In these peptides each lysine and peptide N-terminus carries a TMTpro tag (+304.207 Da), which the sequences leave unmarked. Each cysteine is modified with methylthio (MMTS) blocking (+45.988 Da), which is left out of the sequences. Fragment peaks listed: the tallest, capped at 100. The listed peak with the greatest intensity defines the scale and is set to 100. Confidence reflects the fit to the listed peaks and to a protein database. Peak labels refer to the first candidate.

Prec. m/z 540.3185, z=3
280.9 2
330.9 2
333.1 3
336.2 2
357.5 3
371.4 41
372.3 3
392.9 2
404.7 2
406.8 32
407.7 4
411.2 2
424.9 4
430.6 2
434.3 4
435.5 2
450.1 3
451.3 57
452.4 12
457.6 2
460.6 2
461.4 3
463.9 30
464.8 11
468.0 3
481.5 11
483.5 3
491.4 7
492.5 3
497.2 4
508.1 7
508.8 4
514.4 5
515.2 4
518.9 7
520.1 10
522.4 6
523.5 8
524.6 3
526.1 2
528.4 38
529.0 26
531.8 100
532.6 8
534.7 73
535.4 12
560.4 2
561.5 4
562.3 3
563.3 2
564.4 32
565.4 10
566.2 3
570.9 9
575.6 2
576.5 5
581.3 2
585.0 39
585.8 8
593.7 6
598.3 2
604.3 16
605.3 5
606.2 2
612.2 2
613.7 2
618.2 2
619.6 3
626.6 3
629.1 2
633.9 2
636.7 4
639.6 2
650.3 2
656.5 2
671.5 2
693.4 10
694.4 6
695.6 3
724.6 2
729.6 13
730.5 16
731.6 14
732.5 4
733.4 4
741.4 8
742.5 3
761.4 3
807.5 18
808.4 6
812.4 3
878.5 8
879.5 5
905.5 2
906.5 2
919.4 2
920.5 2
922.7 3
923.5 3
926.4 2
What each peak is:
ion	m/z
b4^2+	371.4
b5^2+	406.8
y1	451.3
y1 M+1	452.4
b6^2+	463.9
b7^2+	528.4
y2	564.4
y2 M+1	565.4
b8^2+	585.0
b3	604.3
b3 M+1	605.3
y3	693.4
y3 M+1	694.4
b4	741.4
b4 M+1	742.5
y4	807.5
y4 M+1	808.4
b5	812.4
y5	878.5
y5 M+1	879.5
b6	926.4
Top candidate: EGIHANEIK
Posterior probability: 99%
Theoretical neutral mass: 1617.9336 Da
Precursor mass error: +0.1 ppm
Backbone bonds with an ion: 6 of 8
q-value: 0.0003
Organism: Homo sapiens

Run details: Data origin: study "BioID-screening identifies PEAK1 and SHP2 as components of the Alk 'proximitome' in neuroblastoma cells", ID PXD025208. Biological source: Homo sapiens. Experimental condition: strain: neuroblastoma cell line expressing inducible ALK-BirA*; material: cells; extract: streptavidin pull-down of biotinylated proteins. Digestion was done with trypsin. Instrument: Orbitrap Fusion Lumos, CID. Fragment tolerance: 0.5 m/z.